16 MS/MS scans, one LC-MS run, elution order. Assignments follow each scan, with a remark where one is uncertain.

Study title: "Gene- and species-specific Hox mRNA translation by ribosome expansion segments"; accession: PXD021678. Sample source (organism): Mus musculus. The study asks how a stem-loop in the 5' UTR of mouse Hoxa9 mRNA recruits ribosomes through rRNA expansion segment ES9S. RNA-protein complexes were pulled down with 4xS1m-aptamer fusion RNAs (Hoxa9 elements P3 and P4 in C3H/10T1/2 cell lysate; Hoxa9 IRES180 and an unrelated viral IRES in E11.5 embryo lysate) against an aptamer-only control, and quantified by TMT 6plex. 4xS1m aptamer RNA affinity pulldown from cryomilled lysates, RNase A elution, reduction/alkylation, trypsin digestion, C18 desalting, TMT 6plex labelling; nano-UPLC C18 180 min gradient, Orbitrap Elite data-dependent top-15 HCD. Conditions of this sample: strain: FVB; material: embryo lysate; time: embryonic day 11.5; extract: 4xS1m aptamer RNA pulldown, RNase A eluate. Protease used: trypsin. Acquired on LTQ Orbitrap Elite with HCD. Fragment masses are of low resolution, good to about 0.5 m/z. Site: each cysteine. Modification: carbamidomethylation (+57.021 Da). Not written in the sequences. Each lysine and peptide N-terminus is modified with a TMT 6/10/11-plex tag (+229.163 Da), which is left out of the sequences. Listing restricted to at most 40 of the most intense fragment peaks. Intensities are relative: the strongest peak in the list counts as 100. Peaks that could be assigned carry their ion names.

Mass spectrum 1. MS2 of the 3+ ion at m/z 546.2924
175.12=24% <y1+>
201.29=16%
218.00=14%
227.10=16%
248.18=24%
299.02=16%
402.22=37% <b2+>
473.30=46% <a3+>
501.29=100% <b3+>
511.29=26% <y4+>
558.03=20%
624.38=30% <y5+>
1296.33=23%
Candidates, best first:
#1 DGVPEGTQLQAHR - 0.90
Modifications: only the fixed ones
Precursor error: +1.3 ppm
Intensity explained: 67%
Backbone bonds with an ion: 5 of 12
Source protein: Y-box-binding protein 3 (Ybx3, Q9JKB3)
Organism: Mus musculus
Neutral mass: 1635.855 Da

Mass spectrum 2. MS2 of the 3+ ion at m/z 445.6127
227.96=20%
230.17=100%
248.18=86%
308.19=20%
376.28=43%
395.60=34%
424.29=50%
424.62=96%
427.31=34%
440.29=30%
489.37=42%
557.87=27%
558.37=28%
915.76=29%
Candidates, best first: no peptide assigned
Neutral mass: 1333.816 Da

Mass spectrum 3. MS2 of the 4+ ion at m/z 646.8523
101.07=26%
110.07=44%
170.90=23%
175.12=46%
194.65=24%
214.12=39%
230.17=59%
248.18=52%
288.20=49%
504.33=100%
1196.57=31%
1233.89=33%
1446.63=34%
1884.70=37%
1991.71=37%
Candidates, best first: not identified
Neutral mass: 2583.380 Da

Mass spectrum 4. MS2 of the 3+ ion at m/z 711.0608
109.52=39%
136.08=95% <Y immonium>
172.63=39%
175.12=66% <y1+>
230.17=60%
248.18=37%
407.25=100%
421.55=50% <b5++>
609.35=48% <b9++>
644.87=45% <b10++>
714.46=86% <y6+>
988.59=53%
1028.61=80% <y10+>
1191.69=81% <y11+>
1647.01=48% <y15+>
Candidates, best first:
#1 VRPCVVYGGAEIGQQIR - 0.99
Modifications: only the fixed ones
Precursor error: +1.6 ppm
Intensity explained: 65%
Backbone bonds with an ion: 8 of 16
Source protein: ATP-dependent RNA helicase DDX3X (Ddx3x, Q62167)
Organism: Mus musculus
Neutral mass: 2130.161 Da

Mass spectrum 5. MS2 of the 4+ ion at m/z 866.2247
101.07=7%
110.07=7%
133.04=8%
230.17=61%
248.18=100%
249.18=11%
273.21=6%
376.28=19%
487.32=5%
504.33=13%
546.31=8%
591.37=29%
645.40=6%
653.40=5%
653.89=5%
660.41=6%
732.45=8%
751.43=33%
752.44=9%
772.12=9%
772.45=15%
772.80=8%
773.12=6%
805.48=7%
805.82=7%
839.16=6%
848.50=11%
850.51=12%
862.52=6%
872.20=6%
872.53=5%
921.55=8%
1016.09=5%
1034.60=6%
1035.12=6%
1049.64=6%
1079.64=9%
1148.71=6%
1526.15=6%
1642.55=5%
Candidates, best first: unassigned
Neutral mass: 3460.870 Da

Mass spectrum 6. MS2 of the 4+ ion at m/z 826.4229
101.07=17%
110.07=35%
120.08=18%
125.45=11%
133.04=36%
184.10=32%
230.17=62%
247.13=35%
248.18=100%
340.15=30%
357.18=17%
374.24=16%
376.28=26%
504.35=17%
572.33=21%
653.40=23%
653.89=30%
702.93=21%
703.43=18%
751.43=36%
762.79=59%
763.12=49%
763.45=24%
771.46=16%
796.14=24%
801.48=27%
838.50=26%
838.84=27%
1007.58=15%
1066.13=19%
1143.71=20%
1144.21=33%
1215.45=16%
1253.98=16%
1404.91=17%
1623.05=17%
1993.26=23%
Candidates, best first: unknown
Neutral mass: 3301.662 Da

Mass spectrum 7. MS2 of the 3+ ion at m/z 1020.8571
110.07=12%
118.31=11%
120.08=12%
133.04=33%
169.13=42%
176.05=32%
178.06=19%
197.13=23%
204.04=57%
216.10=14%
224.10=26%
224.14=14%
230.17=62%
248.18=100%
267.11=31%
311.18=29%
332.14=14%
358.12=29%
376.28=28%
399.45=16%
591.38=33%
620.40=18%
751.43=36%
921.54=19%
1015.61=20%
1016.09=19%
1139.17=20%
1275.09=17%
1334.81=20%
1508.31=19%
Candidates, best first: no peptide assigned
Neutral mass: 3059.549 Da

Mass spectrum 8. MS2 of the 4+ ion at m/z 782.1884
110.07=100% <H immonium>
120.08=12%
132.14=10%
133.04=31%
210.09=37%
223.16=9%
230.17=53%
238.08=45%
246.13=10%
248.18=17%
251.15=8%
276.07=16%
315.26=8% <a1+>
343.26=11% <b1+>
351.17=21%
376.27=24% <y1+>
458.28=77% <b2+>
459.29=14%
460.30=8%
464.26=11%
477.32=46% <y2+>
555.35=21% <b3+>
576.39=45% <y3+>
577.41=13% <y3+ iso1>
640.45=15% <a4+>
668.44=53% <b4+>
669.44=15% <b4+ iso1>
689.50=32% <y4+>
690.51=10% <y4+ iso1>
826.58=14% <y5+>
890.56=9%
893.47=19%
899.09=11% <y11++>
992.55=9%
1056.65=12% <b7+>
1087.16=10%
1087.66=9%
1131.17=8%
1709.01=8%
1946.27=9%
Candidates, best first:
#1 LDPILCDCILEKNEQHLVTK - 0.99
Modifications: only the fixed ones
Precursor error: +0.4 ppm
Intensity explained: 57%
Backbone bonds with an ion: 11 of 19
Source protein: Eukaryotic translation initiation factor 2D (Eif2d, Q61211)
Organism: Mus musculus
Neutral mass: 3124.724 Da

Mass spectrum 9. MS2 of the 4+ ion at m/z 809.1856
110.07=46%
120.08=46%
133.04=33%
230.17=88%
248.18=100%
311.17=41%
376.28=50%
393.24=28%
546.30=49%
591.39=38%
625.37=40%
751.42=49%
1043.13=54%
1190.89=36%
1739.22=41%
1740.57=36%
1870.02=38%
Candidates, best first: no reliable match
Neutral mass: 3232.713 Da

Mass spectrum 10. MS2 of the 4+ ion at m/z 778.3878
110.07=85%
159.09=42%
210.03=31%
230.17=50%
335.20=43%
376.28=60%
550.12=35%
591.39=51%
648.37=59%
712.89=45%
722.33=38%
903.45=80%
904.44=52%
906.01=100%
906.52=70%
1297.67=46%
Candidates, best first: unassigned
Neutral mass: 3109.522 Da

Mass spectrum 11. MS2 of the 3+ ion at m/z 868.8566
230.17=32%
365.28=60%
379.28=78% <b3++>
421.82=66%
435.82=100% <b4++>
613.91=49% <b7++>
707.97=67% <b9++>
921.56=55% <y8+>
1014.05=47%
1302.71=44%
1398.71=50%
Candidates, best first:
#1 KGIIINETSAVVYAQLLTGR - 0.90
Modifications: only the fixed ones
Precursor error: +2.4 ppm
Intensity explained: 54%
Backbone bonds with an ion: 5 of 19
Source protein: 5'-3' exoribonuclease 1 (Xrn1, P97789)
Organism: Mus musculus
Neutral mass: 2603.548 Da

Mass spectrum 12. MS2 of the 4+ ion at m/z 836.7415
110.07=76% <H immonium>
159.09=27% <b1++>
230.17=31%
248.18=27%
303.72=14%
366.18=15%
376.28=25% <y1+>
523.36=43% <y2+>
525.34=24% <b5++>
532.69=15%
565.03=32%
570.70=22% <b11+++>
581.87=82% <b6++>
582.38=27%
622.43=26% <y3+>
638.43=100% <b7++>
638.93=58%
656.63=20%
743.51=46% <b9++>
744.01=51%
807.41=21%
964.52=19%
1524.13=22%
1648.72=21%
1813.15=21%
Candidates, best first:
#1 SDKFLIIPLHSLMPTVNQTQVFK - 0.90
Modifications: only the fixed ones
Precursor error: +0.7 ppm
Intensity explained: 55%
Backbone bonds with an ion: 9 of 22
Source protein: ATP-dependent DNA/RNA helicase DHX36 (Dhx36, Q8VHK9)
Organism: Mus musculus
Neutral mass: 3342.937 Da

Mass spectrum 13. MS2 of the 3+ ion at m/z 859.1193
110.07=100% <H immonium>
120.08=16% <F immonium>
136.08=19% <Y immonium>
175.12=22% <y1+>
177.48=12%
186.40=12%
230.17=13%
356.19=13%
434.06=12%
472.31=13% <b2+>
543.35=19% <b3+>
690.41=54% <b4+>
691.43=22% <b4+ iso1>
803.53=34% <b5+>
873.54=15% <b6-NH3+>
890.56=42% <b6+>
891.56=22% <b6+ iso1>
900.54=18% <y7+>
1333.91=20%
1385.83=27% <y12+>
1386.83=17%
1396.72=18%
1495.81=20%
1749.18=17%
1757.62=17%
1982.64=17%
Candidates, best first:
#1 IEAFLSHYPVDSSWISPELR - 0.90
Modifications: only the fixed ones
Precursor error: +1.5 ppm
Intensity explained: 69%
Backbone bonds with an ion: 8 of 19
Neutral mass: 2574.336 Da

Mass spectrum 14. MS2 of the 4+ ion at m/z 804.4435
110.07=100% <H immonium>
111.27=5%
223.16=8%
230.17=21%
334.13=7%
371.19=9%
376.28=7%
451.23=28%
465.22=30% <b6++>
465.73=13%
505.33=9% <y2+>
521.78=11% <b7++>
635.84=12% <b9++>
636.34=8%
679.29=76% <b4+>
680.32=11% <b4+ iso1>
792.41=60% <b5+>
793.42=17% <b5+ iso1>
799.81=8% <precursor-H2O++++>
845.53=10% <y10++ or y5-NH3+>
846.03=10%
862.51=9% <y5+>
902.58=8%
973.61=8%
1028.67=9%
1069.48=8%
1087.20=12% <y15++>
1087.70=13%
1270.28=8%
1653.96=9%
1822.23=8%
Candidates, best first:
#1 SSCDLHILDAAIVEKIEEEVEK - 0.90
Modifications: only the fixed ones
Precursor error: +1.2 ppm
Intensity explained: 66%
Backbone bonds with an ion: 7 of 21
Source protein: 5'-3' exoribonuclease 1 (Xrn1, P97789)
Organism: Mus musculus
Neutral mass: 3213.745 Da

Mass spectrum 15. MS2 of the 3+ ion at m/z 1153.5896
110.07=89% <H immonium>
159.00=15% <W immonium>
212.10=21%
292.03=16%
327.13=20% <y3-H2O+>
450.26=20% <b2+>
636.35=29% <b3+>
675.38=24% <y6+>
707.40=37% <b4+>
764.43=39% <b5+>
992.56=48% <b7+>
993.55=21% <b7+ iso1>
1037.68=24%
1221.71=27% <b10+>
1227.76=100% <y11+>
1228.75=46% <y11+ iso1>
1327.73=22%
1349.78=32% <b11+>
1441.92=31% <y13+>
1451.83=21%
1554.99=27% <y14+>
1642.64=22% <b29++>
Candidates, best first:
#1 GYWAGLDASAQTTSHELTIPNDLIGCIIGR - 0.90
Modifications: only the fixed ones
Precursor error: -1.0 ppm
Intensity explained: 86%
Backbone bonds with an ion: 12 of 29
Source protein: Poly(rC)-binding protein 2 (Pcbp2, Q61990)
Organism: Mus musculus
Neutral mass: 3457.747 Da

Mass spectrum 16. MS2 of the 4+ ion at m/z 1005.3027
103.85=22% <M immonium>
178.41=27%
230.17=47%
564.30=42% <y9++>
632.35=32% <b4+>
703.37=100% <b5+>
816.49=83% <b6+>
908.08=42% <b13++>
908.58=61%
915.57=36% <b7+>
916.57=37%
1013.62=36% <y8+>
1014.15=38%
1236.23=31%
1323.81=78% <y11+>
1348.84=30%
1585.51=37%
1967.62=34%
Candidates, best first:
#1 AAMEALVVEVSKQPNIISQLDPVNEHMLNTIR - 0.90
Modifications: only the fixed ones
Precursor error: +0.5 ppm
Intensity explained: 58%
Backbone bonds with an ion: 8 of 31
Source protein: ATP-dependent RNA helicase A (Dhx9, O70133)
Organism: Mus musculus
Neutral mass: 4017.182 Da